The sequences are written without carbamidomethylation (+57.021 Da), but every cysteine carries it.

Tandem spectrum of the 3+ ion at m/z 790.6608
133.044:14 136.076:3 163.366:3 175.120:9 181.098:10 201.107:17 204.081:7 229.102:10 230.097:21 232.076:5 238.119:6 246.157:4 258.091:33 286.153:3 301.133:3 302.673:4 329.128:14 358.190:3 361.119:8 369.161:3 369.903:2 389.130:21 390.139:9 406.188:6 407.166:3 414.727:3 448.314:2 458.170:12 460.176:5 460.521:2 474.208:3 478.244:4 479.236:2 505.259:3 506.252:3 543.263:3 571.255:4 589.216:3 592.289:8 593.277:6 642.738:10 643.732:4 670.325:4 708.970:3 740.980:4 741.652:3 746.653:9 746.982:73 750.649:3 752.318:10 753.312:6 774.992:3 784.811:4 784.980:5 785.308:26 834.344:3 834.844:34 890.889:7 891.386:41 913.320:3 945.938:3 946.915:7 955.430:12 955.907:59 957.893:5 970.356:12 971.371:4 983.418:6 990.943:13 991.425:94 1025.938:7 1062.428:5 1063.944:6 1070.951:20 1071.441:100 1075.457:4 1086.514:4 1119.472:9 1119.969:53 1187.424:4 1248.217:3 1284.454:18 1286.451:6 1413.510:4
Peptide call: not identified
Precursor neutral mass: 2368.961 Da

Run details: Derived from Homo sapiens. Conditions of this sample: material: conditioned medium; extract: GFP-trap immunoprecipitation after DTBP cross-linking. The proteins had been digested by trypsin. Instrument: Q Exactive HF, HCD.